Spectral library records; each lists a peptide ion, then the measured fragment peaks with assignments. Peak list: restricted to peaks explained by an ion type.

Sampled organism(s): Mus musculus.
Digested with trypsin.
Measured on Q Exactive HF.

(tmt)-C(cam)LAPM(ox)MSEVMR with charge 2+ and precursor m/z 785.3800
104.053/203 <imm M>
158.093/139 <y1-NH3>
175.119/663 <y1>
230.170/999 <whole tag>
289.133/164 <y2-NH3>
362.206/420 <a1>
390.201/813 <b1>
405.229/229 <y3>
475.291/269 <a2>
503.286/561 <b2>
546.328/123 <a3>
574.323/951 <b3>
752.343/131 <y6>
753.379/564 <parent-CH4SO++>
754.415/204 <b5-CH4SO>
932.435/515 <y8-CH4SO>
1003.470/224 <y9-CH4SO>
1101.530/152 <b8-CH4SO>
1116.557/192 <y10-CH4SO>
How sure: 0.95

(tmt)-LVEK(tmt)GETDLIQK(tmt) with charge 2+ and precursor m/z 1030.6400
230.171/999 <whole tag>
315.260/115 <a1>
343.255/200 <b1>
376.276/234 <y1>
442.324/93 <b2>
487.307/52 <y2-NH3>
504.336/195 <y2>
571.367/94 <b3>
617.420/72 <y3>
665.886/165 <b8++>
722.427/46 <b9++>
730.505/155 <y4>
900.634/43 <a4>
928.631/56 <b4>
1114.693/48 <b6>
1132.644/69 <y8>
1330.766/213 <b8>
1443.847/62 <b9>
1556.933/48 <b10>
How sure: 0.99